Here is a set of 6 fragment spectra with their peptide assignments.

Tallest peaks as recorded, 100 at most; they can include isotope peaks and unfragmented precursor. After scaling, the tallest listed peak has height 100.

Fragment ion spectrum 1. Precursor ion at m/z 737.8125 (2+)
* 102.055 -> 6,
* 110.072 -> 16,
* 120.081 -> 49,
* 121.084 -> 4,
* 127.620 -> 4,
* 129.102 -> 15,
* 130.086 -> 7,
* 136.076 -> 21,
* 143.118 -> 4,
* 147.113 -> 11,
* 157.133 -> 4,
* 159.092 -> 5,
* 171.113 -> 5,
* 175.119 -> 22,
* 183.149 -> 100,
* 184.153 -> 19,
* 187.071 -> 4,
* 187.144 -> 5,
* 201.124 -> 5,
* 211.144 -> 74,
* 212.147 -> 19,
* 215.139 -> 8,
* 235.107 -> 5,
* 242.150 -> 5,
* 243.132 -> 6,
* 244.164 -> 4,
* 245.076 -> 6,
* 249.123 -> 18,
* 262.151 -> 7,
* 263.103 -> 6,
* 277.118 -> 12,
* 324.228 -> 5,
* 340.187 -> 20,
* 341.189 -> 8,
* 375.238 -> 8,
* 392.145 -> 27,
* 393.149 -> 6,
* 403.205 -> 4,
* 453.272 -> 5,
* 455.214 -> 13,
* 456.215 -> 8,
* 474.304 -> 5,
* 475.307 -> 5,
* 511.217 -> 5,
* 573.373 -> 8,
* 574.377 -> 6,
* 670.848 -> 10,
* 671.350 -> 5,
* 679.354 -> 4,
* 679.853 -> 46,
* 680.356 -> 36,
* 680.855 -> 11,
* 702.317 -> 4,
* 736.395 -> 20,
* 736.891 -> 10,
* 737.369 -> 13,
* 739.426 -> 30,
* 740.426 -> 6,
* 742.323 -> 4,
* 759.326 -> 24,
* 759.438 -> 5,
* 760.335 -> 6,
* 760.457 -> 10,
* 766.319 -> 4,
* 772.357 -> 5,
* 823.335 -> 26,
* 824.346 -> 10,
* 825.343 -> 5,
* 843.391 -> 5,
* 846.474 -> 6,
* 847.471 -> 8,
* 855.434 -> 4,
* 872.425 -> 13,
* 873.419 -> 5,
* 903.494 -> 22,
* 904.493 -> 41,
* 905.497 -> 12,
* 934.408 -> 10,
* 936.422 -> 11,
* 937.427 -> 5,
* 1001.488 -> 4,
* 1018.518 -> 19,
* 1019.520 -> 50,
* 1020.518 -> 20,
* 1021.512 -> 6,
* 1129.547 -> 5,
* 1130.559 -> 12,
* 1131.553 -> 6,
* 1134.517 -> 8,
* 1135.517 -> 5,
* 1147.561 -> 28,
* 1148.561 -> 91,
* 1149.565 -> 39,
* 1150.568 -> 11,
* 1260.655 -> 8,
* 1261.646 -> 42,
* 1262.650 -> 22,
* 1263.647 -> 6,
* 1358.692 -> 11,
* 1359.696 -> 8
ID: FEDFLGSM[Oxidation]ENNR
Estimated confidence: probable, 90%
Mods: oxidation on M8
Share of listed intensity explained: 17%
Source protein: Spectrin beta chain, erythrocytic (SPTB, P11277)
Position in protein: 1210-1221
Protein's organism: Homo sapiens
Ions assigned: y1 at 175.119, y3 at 403.205, y6 at 766.319, y7 at 823.335, y8 at 936.422, b2 at 277.118, b3 at 392.145, y6-CH4SO at 702.317, y8-CH4SO at 872.425, y10-CH4SO at 1134.517, a2 at 249.123, E immonium at 102.055, F immonium at 120.081, F immonium isotope at 121.084, b3 isotope at 393.149, y7 isotope at 824.346, y7 2nd isotope at 825.343, y8 isotope at 937.427, y10-CH4SO isotope at 1135.517

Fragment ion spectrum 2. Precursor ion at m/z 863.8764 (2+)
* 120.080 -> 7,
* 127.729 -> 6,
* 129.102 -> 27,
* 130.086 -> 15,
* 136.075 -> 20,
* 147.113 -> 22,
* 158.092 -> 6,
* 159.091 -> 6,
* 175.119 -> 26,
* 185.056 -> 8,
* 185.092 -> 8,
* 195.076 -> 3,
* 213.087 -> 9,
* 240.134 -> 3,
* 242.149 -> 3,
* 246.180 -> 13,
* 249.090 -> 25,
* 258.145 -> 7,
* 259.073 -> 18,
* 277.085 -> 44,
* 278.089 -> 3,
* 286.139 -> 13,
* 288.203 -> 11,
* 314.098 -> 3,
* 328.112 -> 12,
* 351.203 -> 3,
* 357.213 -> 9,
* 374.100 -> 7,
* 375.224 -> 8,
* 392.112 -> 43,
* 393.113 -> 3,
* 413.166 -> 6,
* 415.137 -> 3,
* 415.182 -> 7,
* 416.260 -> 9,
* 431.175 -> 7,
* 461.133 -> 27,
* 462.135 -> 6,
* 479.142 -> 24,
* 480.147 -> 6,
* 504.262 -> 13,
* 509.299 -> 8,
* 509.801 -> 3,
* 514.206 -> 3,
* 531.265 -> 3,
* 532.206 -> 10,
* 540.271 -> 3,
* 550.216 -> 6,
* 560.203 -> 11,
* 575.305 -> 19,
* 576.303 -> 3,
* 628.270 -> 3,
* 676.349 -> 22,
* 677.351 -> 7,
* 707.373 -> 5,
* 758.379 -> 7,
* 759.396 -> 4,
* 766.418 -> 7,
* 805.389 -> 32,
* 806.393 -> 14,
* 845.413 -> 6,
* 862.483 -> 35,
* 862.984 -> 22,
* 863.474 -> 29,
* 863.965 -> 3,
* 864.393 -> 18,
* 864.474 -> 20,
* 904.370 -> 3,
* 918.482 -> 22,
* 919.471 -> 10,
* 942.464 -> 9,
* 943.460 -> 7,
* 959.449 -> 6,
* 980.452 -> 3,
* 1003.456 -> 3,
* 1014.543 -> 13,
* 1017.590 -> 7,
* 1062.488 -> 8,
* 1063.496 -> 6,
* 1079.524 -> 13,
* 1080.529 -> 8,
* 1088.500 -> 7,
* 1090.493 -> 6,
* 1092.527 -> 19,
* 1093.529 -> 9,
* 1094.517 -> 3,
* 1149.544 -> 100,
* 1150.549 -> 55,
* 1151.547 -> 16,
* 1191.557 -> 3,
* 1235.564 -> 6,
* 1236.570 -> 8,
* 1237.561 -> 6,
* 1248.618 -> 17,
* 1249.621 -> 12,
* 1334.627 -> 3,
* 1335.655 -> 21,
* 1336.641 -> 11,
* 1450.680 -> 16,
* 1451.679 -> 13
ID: M[Oxidation]EDSVGC[Propionamide]LETAEEVK
Estimated confidence: secure, 99%
Mods: oxidation on M1 and propionamide on C7
Share of listed intensity explained: 60%
Source protein: Myosin-9 (MYH9, P35579)
Position in protein: 1373-1387
Protein's organism: Homo sapiens
Ions assigned: y1 at 147.113, y2 at 246.180, y3 at 375.224, y4 at 504.262, y5 at 575.305, y6 at 676.349, y7 at 805.389, y8 at 918.482, y9 at 1092.527, y10 at 1149.544, y11 at 1248.618, y12 at 1335.655, y13 at 1450.680, b2 at 277.085, b3 at 392.112, b4 at 479.142, y1-H2O at 129.102, y1-NH3 at 130.086, y3-H2O at 357.213, b2-CH4SO at 213.087, b2-H2O at 259.073, b3-CH4SO at 328.112, b3-H2O at 374.100, b4-H2O at 461.133, b5-H2O at 560.203, b8-H2O at 904.370, a2 at 249.090, EDSV internal at 431.175, b2 isotope at 278.089, b3 isotope at 393.113, b4-H2O isotope at 462.135, b4 isotope at 480.147, y5 isotope at 576.303, y6 isotope at 677.351, y7 isotope at 806.393, y9 isotope at 1093.529, y10 isotope at 1150.549, y10 2nd isotope at 1151.547, y11 isotope at 1249.621, y13 isotope at 1451.679

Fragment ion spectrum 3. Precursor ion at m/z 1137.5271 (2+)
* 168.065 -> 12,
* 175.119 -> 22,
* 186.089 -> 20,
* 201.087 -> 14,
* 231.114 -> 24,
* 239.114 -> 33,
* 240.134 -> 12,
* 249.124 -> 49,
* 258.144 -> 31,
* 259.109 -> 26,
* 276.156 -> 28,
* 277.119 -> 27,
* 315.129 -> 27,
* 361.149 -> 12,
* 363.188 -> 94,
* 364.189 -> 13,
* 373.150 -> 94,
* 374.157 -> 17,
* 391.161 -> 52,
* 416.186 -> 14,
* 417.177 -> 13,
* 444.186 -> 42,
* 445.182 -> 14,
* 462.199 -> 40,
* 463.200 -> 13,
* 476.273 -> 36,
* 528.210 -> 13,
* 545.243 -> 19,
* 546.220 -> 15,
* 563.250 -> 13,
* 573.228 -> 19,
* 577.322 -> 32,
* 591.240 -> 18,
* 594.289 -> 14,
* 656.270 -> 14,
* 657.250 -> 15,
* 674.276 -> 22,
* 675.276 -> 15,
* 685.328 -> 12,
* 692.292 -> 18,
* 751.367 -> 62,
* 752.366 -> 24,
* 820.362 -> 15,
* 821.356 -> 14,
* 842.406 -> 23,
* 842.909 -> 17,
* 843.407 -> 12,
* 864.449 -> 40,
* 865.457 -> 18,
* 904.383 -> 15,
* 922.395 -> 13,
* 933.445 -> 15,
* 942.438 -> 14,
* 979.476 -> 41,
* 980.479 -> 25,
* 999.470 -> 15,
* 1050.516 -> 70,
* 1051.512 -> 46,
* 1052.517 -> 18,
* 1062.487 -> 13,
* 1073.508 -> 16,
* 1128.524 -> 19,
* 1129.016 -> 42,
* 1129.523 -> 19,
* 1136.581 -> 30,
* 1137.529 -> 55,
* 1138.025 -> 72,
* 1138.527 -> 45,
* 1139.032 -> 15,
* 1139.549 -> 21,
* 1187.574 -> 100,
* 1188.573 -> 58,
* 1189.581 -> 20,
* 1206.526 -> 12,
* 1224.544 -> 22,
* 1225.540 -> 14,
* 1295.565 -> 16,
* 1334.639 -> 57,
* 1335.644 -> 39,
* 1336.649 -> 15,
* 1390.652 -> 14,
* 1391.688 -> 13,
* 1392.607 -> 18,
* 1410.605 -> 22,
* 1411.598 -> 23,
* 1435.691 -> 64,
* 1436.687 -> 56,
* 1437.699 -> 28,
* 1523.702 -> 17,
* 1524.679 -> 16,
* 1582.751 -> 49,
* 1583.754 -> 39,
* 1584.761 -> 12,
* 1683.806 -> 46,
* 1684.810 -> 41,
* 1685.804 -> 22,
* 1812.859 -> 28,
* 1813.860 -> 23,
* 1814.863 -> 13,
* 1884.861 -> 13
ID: EFNAETFTFHADIC[Propionamide]TLSEK
Estimated confidence: secure, 99%
Mods: propionamide on C14
Share of listed intensity explained: 85%
Source protein: Albumin (ALB, P02768)
Position in protein: 525-543
Protein's organism: Homo sapiens
Ions assigned: y2 at 276.156, y3 at 363.188, y4 at 476.273, y5 at 577.322, y6 at 751.367, y7 at 864.449, y8 at 979.476, y9 at 1050.516, y10 at 1187.574, y10^2 at 594.289, y11 at 1334.639, y12 at 1435.691, y13 at 1582.751, y14 at 1683.806, y14^2 at 842.406, y15 at 1812.859, y16^2 at 942.438, y17^2 at 999.470, b2 at 277.119, b3 at 391.161, b4 at 462.199, b5 at 591.240, b6 at 692.292, b10 at 1224.544, b11 at 1295.565, b12 at 1410.605, b13 at 1523.702, y2-H2O at 258.144, y16-H2O^2 at 933.445, b2-H2O at 259.109, b3-H2O at 373.150, b4-H2O at 444.186, b5-H2O at 573.228, b6-H2O at 674.276, b7-H2O at 821.356, b8-H2O at 922.395, b10-H2O at 1206.526, a2 at 249.124, a5 at 563.250, prec-H2O^2 at 1128.524, prec-NH3^2 at 1129.016, prec^2 at 1137.529, NA internal at 186.089, AE internal at 201.087, NAE internal at 315.129, y3 isotope at 364.189, b3-H2O isotope at 374.157, b4 isotope at 463.200, b6-H2O isotope at 675.276, y6 isotope at 752.366, y14^2 isotope at 842.909, y14^2 2nd isotope at 843.407, y7 isotope at 865.457, y8 isotope at 980.479, y9 isotope at 1051.512, y9 2nd isotope at 1052.517, prec-NH3^2 isotope at 1129.523, prec^2 isotope at 1138.025, prec^2 2nd isotope at 1138.527, prec^2 3rd isotope at 1139.032, y10 isotope at 1188.573, y10 2nd isotope at 1189.581, b10 isotope at 1225.540, y11 isotope at 1335.644, y11 2nd isotope at 1336.649, b12 isotope at 1411.598, y12 isotope at 1436.687, y12 2nd isotope at 1437.699, y13 isotope at 1583.754, y13 2nd isotope at 1584.761, y14 isotope at 1684.810, y14 2nd isotope at 1685.804, y15 isotope at 1813.860, y15 2nd isotope at 1814.863

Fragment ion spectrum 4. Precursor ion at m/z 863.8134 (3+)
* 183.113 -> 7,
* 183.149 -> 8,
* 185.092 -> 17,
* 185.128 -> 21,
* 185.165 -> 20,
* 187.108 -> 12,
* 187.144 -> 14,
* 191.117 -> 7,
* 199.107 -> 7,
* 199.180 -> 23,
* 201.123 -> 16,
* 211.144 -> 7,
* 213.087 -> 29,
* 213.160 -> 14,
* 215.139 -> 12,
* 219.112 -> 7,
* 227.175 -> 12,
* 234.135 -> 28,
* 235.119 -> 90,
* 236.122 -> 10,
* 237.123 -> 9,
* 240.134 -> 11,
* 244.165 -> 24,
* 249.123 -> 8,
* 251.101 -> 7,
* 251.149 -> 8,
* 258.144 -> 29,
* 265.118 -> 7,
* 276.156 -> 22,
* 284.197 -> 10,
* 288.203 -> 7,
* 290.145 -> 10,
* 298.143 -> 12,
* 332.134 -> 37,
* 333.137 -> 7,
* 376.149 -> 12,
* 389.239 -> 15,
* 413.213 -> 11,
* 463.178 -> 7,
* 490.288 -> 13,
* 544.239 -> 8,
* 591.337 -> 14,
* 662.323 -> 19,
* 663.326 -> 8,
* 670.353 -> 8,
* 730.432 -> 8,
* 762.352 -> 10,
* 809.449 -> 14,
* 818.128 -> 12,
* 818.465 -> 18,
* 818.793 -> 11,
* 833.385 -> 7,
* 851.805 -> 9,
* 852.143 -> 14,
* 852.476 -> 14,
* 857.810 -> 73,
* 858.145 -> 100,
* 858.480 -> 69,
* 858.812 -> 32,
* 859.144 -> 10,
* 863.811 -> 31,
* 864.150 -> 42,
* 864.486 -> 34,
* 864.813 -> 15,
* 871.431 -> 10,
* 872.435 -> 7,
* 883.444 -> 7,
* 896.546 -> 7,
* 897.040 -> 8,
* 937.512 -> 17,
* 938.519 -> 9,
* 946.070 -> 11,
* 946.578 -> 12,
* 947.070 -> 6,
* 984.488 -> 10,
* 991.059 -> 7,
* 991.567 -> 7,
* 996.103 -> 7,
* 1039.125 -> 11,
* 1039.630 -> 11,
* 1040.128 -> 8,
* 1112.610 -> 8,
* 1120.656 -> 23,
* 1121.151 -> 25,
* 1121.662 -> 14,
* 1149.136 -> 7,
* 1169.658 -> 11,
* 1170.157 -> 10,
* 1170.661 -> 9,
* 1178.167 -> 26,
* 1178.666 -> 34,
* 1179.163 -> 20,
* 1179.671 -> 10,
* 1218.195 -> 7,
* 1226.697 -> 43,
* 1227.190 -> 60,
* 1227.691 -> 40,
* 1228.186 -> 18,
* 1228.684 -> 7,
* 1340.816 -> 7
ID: HPDYSVVLLLRLAKTYETTLEK
Estimated confidence: secure, 99%
Mods: none
Share of listed intensity explained: 77%
Source protein: Albumin (ALB, P02768)
Position in protein: 362-383
Protein's organism: Homo sapiens
Ions assigned: y2 at 276.156, y3 at 389.239, y4 at 490.288, y5 at 591.337, y7 at 883.444, y8 at 984.488, y15^2 at 896.546, y16^2 at 946.070, y18^2 at 1039.125, y19^2 at 1120.656, y20^2 at 1178.167, y21^2 at 1226.697, y21^3 at 818.128, b2 at 235.119, y2-H2O at 258.144, y20-NH3^2 at 1169.658, b3-H2O at 332.134, b13-H2O^2 at 730.432, b17-H2O^2 at 991.059, b20-NH3^2 at 1149.136, prec-H2O^3 at 857.810, prec^3 at 863.811, PD-CO internal at 185.092, LA internal at 185.128, VL-CO internal at 185.165, SV internal at 187.108, TL-CO internal at 187.144, LL-CO internal at 199.180, PD internal at 213.087, VL internal at 213.160, TL internal at 215.139, LL internal at 227.175, TY-CO internal at 237.123, YS internal at 251.101, TY internal at 265.118, PDY internal at 376.149, b2 isotope at 236.122, b3-H2O isotope at 333.137, y21^3 isotope at 818.465, y21^3 2nd isotope at 818.793, prec-H2O^3 isotope at 858.145, prec-H2O^3 2nd isotope at 858.480, prec-H2O^3 3rd isotope at 858.812, prec^3 isotope at 864.150, prec^3 2nd isotope at 864.486, prec^3 3rd isotope at 864.813, y15^2 isotope at 897.040, y16^2 isotope at 946.578, b17-H2O^2 isotope at 991.567, y18^2 isotope at 1039.630, y18^2 2nd isotope at 1040.128, y19^2 isotope at 1121.151, y19^2 2nd isotope at 1121.662, y20-NH3^2 isotope at 1170.157, y20-NH3^2 2nd isotope at 1170.661, y20^2 isotope at 1178.666, y20^2 2nd isotope at 1179.163, y20^2 3rd isotope at 1179.671, y21^2 isotope at 1227.190, y21^2 2nd isotope at 1227.691, y21^2 3rd isotope at 1228.186

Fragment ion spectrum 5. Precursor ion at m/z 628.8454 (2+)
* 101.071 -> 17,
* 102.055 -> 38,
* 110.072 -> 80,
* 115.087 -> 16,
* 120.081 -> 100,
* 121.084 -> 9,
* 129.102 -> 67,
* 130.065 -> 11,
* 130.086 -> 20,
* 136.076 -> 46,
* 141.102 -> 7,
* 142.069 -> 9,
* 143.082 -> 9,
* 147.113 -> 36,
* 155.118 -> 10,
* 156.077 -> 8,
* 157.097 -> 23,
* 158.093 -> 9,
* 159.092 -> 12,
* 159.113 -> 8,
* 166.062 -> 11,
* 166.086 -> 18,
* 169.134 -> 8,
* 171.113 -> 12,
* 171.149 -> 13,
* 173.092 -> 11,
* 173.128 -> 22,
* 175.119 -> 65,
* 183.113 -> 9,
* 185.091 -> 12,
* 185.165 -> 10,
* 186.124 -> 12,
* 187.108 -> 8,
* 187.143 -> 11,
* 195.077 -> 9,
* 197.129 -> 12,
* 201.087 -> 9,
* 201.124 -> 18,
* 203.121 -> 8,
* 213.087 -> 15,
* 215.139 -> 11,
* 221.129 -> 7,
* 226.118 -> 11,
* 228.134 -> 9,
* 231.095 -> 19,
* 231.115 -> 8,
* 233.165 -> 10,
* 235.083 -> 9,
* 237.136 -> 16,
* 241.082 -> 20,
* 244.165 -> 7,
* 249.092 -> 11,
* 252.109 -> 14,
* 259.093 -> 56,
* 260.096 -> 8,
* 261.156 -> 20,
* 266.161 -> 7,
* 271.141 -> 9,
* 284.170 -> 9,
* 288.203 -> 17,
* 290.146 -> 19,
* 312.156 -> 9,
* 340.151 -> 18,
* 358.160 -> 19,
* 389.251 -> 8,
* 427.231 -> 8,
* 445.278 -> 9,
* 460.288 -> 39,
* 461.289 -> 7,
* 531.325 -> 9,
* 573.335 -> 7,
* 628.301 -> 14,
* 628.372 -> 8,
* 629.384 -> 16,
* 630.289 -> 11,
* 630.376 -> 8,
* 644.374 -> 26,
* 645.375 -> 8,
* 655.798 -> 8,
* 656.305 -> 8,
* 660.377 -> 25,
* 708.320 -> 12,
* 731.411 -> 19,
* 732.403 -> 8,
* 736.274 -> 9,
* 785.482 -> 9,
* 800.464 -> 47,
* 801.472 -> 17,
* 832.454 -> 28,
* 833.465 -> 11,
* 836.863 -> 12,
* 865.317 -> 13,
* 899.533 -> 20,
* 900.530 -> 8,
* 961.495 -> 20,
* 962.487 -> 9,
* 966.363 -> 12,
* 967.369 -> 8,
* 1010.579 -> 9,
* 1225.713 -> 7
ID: EEVVGVAQAINK
Estimated confidence: secure, 99%
Mods: none
Share of listed intensity explained: 30%
Source protein: cGMP-specific 3',5'-cyclic phosphodiesterase (PDE5A, O76074)
Position in protein: 276-287
Protein's organism: Homo sapiens
Ions assigned: y1 at 147.113, y2 at 261.156, y4 at 445.278, y5 at 573.335, y6 at 644.374, y8 at 800.464, y9 at 899.533, b2 at 259.093, b3 at 358.160, y1-H2O at 129.102, y1-NH3 at 130.086, b2-H2O at 241.082, b3-H2O at 340.151, a1 at 102.055, a2 at 231.095, GVA internal at 228.134, AQA internal at 271.141, QAIN internal at 427.231, Q immonium at 101.071, b2 isotope at 260.096, y6 isotope at 645.375, y8 isotope at 801.472, y9 isotope at 900.530

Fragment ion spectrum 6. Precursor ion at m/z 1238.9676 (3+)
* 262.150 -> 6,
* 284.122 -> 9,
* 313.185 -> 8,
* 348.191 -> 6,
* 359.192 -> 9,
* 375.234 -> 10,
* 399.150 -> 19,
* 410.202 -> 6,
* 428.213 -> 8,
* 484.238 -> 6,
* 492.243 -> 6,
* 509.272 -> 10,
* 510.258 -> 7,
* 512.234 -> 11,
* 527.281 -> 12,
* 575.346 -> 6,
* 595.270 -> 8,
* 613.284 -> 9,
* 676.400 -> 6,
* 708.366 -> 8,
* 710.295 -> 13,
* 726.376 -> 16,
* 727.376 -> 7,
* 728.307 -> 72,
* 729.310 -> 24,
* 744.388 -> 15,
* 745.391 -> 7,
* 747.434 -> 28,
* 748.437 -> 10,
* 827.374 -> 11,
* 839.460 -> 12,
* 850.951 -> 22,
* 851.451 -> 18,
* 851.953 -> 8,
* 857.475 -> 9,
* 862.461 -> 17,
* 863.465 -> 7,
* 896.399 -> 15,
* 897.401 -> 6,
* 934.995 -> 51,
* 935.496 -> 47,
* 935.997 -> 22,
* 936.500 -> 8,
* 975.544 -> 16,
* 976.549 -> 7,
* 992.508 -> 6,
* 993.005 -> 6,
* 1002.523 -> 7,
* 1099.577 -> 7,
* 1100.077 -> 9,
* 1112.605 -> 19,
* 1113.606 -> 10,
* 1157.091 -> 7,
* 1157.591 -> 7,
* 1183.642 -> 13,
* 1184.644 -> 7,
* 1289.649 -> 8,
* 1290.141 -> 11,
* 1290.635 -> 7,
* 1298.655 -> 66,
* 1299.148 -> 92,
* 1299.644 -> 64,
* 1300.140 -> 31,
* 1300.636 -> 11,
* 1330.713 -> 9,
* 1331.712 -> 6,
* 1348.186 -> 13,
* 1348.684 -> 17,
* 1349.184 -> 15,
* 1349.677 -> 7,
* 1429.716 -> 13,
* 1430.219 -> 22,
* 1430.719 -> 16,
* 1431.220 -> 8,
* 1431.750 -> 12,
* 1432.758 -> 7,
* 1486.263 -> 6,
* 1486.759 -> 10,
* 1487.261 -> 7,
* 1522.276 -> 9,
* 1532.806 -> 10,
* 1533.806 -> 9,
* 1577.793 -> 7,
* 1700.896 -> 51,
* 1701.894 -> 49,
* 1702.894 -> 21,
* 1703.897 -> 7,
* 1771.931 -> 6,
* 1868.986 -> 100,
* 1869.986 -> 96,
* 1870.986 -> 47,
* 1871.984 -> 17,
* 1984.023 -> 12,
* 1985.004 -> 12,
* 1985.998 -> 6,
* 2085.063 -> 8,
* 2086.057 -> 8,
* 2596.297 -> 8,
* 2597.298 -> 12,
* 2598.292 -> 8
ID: GSITSVQAIYVPADDLTDPAPATTFAHLDATTVLSR
Estimated confidence: secure, 99%
Mods: none
Share of listed intensity explained: 86%
Source protein: ATP synthase F(1) complex subunit beta, mitochondrial (ATP5F1B, P06576)
Position in protein: 352-387
Protein's organism: Homo sapiens
Ions assigned: y2 at 262.150, y3 at 375.234, y5 at 575.346, y6 at 676.400, y7 at 747.434, y8 at 862.461, y9 at 975.544, y10 at 1112.605, y11 at 1183.642, y12 at 1330.713, y13 at 1431.750, y14 at 1532.806, y16 at 1700.896, y16^2 at 850.951, y17 at 1771.931, y18 at 1868.986, y18^2 at 934.995, y19 at 1984.023, y19^2 at 992.508, y20 at 2085.063, y21^2 at 1099.577, y22^2 at 1157.091, y25 at 2596.297, y25^2 at 1298.655, y26^2 at 1348.186, y27^2 at 1429.716, y28^2 at 1486.263, b4 at 359.192, b8 at 744.388, b9 at 857.475, y25-H2O^2 at 1289.649, b5-H2O at 428.213, b6-H2O at 527.281, b8-H2O at 726.376, b9-H2O at 839.460, b10-H2O at 1002.523, PAD internal at 284.122, QAI internal at 313.185, AIY internal at 348.191, PADD internal at 399.150, PADDL internal at 512.234, PADDLT internal at 613.284, b8-H2O isotope at 727.376, b8 isotope at 745.391, y7 isotope at 748.437, y16^2 isotope at 851.451, y16^2 2nd isotope at 851.953, y8 isotope at 863.465, y18^2 isotope at 935.496, y18^2 2nd isotope at 935.997, y18^2 3rd isotope at 936.500, y9 isotope at 976.549, y19^2 isotope at 993.005, y21^2 isotope at 1100.077, y10 isotope at 1113.606, y22^2 isotope at 1157.591, y11 isotope at 1184.644, y25-H2O^2 isotope at 1290.141, y25-H2O^2 2nd isotope at 1290.635, y25^2 isotope at 1299.148, y25^2 2nd isotope at 1299.644, y25^2 3rd isotope at 1300.140, y12 isotope at 1331.712, y26^2 isotope at 1348.684, y26^2 2nd isotope at 1349.184, y26^2 3rd isotope at 1349.677, y27^2 isotope at 1430.219, y27^2 2nd isotope at 1430.719, y27^2 3rd isotope at 1431.220, y13 isotope at 1432.758, y28^2 isotope at 1486.759, y28^2 2nd isotope at 1487.261, y14 isotope at 1533.806, y16 isotope at 1701.894, y16 2nd isotope at 1702.894, y16 3rd isotope at 1703.897, y18 isotope at 1869.986, y18 2nd isotope at 1870.986, y18 3rd isotope at 1871.984, y20 isotope at 2086.057, y25 isotope at 2597.298, y25 2nd isotope at 2598.292

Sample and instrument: The specimen is from Homo sapiens. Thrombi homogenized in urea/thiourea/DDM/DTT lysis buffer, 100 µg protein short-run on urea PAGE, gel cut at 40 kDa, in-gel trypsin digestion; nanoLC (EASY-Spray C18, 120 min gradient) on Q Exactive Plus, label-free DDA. The peptides result from digestion with trypsin. Fragmentation was carried out by HCD.